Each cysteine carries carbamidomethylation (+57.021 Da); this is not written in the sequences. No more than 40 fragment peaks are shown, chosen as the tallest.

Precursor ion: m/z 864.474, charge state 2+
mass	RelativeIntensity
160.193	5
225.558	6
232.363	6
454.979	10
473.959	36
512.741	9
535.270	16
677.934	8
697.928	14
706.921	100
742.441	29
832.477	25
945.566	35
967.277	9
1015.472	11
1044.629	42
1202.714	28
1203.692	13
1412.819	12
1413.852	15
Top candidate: EDAPLGTVIALISVSDK (prob. 0.90)
Molecular formula: C76H130N18O27
Monoisotopic mass: 1726.9353 Da
Matched intensity: 70%
Organism: Homo sapiens
Residues the ladder does not order: E1-D2, P4-L5, G6-T7, A10-I12, S13-K17
Peak annotations: 535.270 = y5 | 697.928 = y14-H2O++ | 706.921 = y14++ | 742.441 = y15++ | 832.477 = y8 | 945.566 = y9 | 1044.629 = y10 | 1202.714 = y12 | 1412.819 = y14

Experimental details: Organism(s): Homo sapiens. The protein sample was treated with trypsin for digestion. Ion dissociation was performed by HCD.